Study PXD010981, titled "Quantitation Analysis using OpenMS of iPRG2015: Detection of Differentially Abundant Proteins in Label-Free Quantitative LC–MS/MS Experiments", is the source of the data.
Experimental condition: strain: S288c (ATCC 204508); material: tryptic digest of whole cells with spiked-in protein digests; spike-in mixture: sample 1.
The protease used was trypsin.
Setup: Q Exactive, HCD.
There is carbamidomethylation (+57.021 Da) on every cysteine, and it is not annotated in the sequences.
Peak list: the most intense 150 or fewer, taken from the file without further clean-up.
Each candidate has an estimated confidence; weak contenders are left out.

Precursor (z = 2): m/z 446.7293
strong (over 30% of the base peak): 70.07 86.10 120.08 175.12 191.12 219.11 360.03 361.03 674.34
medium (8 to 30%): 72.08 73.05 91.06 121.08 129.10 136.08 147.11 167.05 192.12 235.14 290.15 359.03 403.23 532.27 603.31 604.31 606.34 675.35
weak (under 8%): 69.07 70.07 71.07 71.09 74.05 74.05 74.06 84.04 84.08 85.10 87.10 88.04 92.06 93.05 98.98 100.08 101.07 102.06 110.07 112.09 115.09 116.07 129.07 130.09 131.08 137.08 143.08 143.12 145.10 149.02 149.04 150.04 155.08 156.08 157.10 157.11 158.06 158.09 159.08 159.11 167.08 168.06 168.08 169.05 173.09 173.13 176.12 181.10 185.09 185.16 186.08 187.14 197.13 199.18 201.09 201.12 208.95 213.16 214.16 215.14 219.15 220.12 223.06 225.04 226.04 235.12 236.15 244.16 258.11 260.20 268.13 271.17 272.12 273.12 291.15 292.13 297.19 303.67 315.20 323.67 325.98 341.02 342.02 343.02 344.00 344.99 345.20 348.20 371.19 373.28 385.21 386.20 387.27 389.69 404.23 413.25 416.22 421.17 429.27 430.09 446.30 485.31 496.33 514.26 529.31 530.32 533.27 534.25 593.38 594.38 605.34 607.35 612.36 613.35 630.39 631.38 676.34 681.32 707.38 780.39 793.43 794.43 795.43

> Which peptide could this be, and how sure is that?
AFAAEIDR - confident, 99%

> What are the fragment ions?
84.04 = imm(E-H2O), 86.10 = imm(L/I), 87.10 = imm(L/I) 13C, 88.04 = imm(D), 102.06 = imm(E), 112.09 = imm(R-NH3), 115.09 = int AA-CO, 120.08 = imm(F), 121.08 = imm(F) 13C, 143.08 = int AA, 157.11 = y1-H2O, 158.09 = y1-NH3, 173.09 = int AE-CO, 175.12 = y1, 176.12 = y1 13C, 191.12 = a2, 192.12 = a2 13C, 201.09 = int AE, 219.11 = b2, 220.12 = b2 13C, 272.12 = int AAE, 273.12 = y2-NH3, 290.15 = b3, 291.15 = b3 13C, 385.21 = y3-H2O, 386.20 = y3-NH3, 403.23 = y3, 404.23 = y3 13C, 514.26 = y4-H2O, 532.27 = y4, 533.27 = y4 13C, 603.31 = b6, 604.31 = b6 13C, 674.34 = y6

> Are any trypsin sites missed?
The peptide contains none.

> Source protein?
L-2-aminoadipate reductase (LYS2, P07702), residues 911 to 918.

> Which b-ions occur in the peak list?
b2, b3 and b6.